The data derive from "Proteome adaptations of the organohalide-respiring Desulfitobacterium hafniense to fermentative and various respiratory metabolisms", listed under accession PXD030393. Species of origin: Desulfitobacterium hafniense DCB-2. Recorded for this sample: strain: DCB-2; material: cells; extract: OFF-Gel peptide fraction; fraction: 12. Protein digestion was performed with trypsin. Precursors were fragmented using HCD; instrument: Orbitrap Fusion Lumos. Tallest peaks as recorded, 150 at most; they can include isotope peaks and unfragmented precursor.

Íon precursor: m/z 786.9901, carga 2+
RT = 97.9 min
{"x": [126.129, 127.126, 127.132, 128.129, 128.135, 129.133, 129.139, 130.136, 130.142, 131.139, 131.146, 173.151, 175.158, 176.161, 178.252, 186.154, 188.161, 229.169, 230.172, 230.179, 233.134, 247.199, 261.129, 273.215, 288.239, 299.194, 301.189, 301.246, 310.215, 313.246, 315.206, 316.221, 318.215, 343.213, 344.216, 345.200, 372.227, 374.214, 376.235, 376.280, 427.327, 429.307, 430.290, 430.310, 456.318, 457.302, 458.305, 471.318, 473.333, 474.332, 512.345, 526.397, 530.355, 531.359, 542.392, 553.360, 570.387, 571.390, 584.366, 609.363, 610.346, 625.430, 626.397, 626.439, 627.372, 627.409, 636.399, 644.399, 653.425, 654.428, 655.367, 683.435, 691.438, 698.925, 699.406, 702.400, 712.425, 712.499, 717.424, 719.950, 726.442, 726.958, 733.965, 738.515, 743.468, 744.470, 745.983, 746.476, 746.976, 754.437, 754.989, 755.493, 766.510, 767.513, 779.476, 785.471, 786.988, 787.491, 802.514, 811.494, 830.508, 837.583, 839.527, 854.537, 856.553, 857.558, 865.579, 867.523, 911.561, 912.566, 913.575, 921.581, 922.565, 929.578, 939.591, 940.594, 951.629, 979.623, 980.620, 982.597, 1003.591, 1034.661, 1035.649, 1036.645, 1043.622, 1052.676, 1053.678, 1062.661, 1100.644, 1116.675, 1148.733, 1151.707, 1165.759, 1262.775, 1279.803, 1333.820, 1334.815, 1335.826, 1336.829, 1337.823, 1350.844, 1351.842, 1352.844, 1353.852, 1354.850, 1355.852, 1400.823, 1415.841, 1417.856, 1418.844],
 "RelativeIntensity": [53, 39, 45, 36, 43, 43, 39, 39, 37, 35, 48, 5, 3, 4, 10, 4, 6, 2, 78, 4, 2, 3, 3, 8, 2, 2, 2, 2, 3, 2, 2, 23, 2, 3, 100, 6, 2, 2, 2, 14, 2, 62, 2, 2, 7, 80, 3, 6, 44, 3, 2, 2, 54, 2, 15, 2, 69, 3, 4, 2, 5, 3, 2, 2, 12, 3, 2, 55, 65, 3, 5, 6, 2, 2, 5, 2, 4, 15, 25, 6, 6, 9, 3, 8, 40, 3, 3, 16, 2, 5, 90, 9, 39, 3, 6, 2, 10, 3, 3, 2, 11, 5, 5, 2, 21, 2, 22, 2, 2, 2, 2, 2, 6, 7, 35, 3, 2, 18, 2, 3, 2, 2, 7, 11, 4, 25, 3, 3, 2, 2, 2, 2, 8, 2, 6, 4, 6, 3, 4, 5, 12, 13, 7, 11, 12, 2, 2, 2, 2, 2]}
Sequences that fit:
* [TMT6plex]-NILM[Oxidation]IVNGPK[TMT6plex] [0.99]
PTMs: a TMT 6/10/11-plex tag on the N-terminus, oxidation on M4 and a TMT 6/10/11-plex tag on K10
Formula: C65[13C]8H127N15[15N]2O18S
Monoisotopic mass: 1571.9475 Da
Precursor mass error: +11.5 ppm
Bonds covered: 9 of 9
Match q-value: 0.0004
Source protein: Glucosamine-6-phosphate deaminase (Dhaf_1549, B8FP74)
Observed mass: 1571.966 Da
Order not fixed by the main ion series: none
Assigned peaks:
376.280: y1
473.333: y2
530.355: y3
644.399: y4
743.468: y5
856.553: y6
1003.591: y7
1116.675: y8
344.216: b1
457.302: b2
570.387: b3
717.424: b4
830.508: b5
929.578: b6
1043.622: b7
1100.644: b8
512.345: y3-H2O
627.372: y4-NH3
726.442: y5-NH3
839.527: y6-NH3
939.591: y7-CH4SO
1052.676: y8-CH4SO
1165.759: y9-CH4SO
553.360: b3-NH3
653.425: b4-CH4SO
699.406: b4-H2O
766.510: b5-CH4SO
865.579: b6-CH4SO
911.561: b6-H2O
979.623: b7-CH4SO
1036.645: b8-CH4SO
316.221: a1
429.307: a2
542.392: a3
802.514: a5
754.989: parent-CH4SO 2+
786.988: parent 2+
233.134: internal LM[Oxidation]-CO
261.129: internal LM[Oxidation]
374.214: internal ILM[Oxidation]
230.172: intact tag
126.129: reporter
127.126: reporter
127.132: reporter
128.129: reporter
128.135: reporter
129.133: reporter
129.139: reporter
130.136: reporter
130.142: reporter
131.139: reporter
131.146: reporter
430.310: a2 13C
458.305: b2 13C
531.359: y3 13C
571.390: b3 13C
654.428: b4-CH4SO 13C
744.470: y5 13C
755.493: parent-CH4SO 2+ 13C
767.513: b5-CH4SO 13C
787.491: parent 2+ 13C
857.558: y6 13C
912.566: b6-H2O 13C
913.575: b6-H2O 13C2
940.594: y7-CH4SO 13C
980.620: b7-CH4SO 13C
1053.678: y8-CH4SO 13C